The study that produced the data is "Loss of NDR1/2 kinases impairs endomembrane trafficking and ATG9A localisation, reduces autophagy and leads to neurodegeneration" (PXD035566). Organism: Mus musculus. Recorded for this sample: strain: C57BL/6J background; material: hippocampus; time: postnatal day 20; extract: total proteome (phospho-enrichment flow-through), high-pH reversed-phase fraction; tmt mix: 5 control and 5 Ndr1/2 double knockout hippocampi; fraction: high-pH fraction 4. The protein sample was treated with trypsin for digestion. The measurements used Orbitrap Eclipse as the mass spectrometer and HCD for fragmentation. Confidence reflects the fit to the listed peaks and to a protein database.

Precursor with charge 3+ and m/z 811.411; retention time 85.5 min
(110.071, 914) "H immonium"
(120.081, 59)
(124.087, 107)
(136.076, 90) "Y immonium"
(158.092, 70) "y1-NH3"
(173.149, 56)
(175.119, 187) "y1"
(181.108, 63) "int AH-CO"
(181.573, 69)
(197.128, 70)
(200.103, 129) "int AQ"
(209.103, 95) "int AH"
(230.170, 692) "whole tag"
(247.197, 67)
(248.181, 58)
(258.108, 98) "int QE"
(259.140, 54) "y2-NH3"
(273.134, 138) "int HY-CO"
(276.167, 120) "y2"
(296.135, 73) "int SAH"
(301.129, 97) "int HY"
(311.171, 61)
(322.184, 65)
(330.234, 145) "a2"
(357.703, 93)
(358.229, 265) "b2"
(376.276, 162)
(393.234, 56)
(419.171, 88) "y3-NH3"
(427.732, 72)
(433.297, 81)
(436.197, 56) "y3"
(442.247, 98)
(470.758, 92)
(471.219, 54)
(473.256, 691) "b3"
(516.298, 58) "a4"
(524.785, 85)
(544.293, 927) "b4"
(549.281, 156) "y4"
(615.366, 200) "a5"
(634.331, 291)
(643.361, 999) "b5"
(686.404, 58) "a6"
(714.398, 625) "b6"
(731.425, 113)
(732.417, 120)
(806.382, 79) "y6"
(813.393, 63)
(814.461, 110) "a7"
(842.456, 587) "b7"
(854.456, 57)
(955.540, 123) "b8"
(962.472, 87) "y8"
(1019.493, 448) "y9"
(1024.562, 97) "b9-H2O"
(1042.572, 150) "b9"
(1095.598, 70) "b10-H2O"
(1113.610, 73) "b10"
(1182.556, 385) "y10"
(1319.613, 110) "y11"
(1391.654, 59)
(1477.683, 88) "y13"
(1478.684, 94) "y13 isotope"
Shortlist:
1. [TMT6plex]-GADAVAQISAHYGGVQEIC[Carbamidomethyl]TR (99%)
Mods: a TMT 6/10/11-plex tag on the N-terminus and carbamidomethylation on C19 | Calculated monoisotopic mass: 2431.2117 Da | Explained intensity: 82% | Bond coverage: 17 of 20 | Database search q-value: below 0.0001 | From protein: Plasma membrane calcium-transporting ATPase 4 (Atp2b4, Q6Q477) | Position in protein: 37-57 | Species: Mus musculus | Precursor neutral mass: 2431.211 Da